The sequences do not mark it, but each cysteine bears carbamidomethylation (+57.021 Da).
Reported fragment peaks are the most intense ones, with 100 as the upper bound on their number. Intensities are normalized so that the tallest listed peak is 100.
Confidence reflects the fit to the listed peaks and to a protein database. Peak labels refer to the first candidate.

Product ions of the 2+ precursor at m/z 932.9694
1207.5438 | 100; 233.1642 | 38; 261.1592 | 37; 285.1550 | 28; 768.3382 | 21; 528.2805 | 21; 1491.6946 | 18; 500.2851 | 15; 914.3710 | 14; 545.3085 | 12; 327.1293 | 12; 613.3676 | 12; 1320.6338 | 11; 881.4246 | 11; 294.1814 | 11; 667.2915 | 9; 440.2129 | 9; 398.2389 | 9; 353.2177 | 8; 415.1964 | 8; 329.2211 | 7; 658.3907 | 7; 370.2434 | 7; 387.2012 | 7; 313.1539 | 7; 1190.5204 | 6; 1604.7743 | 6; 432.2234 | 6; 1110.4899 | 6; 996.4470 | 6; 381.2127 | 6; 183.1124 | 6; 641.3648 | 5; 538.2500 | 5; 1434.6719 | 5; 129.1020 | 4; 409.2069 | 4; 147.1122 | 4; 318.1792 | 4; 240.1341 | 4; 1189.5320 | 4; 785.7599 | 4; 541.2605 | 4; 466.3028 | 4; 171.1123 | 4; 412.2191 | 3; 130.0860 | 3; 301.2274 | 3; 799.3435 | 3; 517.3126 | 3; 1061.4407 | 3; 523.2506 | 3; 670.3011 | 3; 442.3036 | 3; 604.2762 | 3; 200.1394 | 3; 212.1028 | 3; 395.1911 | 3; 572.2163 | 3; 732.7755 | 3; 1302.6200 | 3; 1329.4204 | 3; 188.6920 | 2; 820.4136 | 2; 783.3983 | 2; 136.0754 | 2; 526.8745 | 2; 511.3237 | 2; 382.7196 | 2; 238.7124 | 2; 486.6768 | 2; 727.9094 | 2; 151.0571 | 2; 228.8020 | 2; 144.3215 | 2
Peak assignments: 147.11 [y1], 294.18 [y2], 409.21 [y3], 538.25 [y4], 667.29 [y5], 768.34 [y6], 881.42 [y7], 996.45 [y8], 1110.49 [y9], 1207.54 [y10], 604.28 [y10++], 1320.63 [y11], 1434.67 [y12], 1491.69 [y13], 1604.77 [y14], 261.16 [b2], 545.31 [b5], 658.39 [b6], 129.10 [y1-H2O], 130.09 [y1-NH3], 1189.53 [y10-H2O], 1190.52 [y10-NH3], 1302.62 [y11-H2O], 528.28 [b5-NH3], 641.36 [b6-NH3], 233.16 [a2], 517.31 [a5], 171.11 [int(IG)], 212.10 [int(PN)], 285.16 [int(IGN)], 318.18 [int(FIG)], 327.13 [int(PND)], 398.24 [int(IGNL)], 432.22 [int(FIGN)], 440.21 [int(LPND)], 541.26 [int(PNDIT)], 670.30 [int(PNDITE)]
Peptide: LFIGNLPNDITEEDFK
Probability: 0.99
Mods: none
Molecular formula: C85H129N19O28
Calculated monoisotopic mass: 1863.9254 Da
Explained intensity: 73%
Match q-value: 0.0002
From protein: Splicing factor proline/glutamine-rich (sfpq, A0A671YVS8)
Location: 285-300
Precursor neutral mass: 1863.924 Da

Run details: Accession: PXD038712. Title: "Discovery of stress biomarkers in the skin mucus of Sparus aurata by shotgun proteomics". The sample originates from Sparus aurata. Sample details: material: skin mucus; treatment: hypoxia. Protease used: trypsin. Data acquired on Q Exactive.